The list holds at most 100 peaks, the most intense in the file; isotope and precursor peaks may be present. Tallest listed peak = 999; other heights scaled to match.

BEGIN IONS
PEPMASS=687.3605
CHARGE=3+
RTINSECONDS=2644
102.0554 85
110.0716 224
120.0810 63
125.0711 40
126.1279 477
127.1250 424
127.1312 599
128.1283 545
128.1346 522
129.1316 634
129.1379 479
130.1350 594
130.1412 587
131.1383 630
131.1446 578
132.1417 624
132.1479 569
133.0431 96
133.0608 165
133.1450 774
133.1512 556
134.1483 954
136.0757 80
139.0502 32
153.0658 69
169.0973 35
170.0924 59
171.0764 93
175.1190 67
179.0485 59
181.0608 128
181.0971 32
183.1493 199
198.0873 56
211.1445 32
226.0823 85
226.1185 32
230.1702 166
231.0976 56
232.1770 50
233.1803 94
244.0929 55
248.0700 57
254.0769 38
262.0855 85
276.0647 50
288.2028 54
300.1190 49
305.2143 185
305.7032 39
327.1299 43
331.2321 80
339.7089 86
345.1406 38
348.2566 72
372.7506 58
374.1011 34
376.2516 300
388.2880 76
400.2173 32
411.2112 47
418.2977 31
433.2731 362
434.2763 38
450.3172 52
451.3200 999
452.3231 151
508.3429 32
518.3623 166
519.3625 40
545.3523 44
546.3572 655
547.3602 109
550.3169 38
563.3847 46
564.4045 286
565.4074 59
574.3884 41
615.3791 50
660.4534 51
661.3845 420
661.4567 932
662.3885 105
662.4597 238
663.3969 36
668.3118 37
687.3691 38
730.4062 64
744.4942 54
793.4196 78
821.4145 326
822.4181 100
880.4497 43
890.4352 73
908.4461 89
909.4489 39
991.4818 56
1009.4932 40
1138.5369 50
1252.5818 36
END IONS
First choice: [TMTpro]-AGLN[Deamidated]C[Carbamidomethyl]STENM[Oxidation]PIK[TMTpro] (secure, 99%)
Mods: a TMTpro tag on the N-terminus, deamidation on N4, carbamidomethylation on C5, oxidation on M10 and a TMTpro tag on K13 | Molecular formula: C74[13C]14H148N18[15N]4O29S2 | Monoisotopic mass: 2059.0575 Da | Precursor mass error: +1.0 ppm | Explained intensity: 87% | Bond coverage: 12 of 12 | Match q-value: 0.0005 | Protein match: Eukaryotic translation initiation factor 2 subunit 1 (EIF2S1, P05198) | Protein's organism: Homo sapiens | Observed mass: 2059.060 Da | Order not shown by the fragments: none
Annotated peaks:
451.3200 y1
134.1483 tag reporter
661.4567 y3
133.1450 tag reporter
546.3572 b3
129.1316 tag reporter
131.1383 tag reporter
132.1417 tag reporter
127.1312 tag reporter
130.1350 tag reporter
130.1412 tag reporter
131.1446 tag reporter
132.1479 tag reporter
133.1512 tag reporter
128.1283 tag reporter
128.1346 tag reporter
129.1379 tag reporter
126.1279 tag reporter
127.1250 tag reporter
661.3845 b4
433.2731 b2
821.4145 b5
376.2516 b1
564.4045 y2
662.4597 y3 isotope
183.1493 int(PI-CO)
305.2143 intact tag
518.3623 a3
452.3231 y1 isotope
547.3602 b3 isotope
662.3885 b4 isotope
822.4181 b5 isotope
133.0431 immonium C(cam)
908.4461 b6
226.0823 int(EN-H2O)
262.0855 int(NM[Oxidation])
102.0554 immonium E
331.2321 y3^2
793.4196 a5
890.4352 b6-H2O
348.2566 a1
565.4074 y2 isotope
248.0700 int(C[Carbamidomethyl]S)
991.4818 b7-H2O
231.0976 int(TE)
244.0929 int(EN)
744.4942 y4-CH4SO
1138.5369 b8
276.0647 int(N[Deamidated]C[Carbamidomethyl])
880.4497 a6
327.1299 int(TEN-H2O)
519.3625 a3 isotope
1009.4932 b7
909.4489 b6 isotope
345.1406 int(TEN)
434.2763 b2 isotope
1252.5818 b9
663.3969 b4 2nd isotope
211.1445 int(PI)

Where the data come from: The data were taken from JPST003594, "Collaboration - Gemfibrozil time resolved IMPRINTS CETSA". This sample is of Homo sapiens origin. Sample details: strain: PC3; fraction: 8. The peptides result from digestion with trypsin. Instrument = Q Exactive; fragmentation = HCD.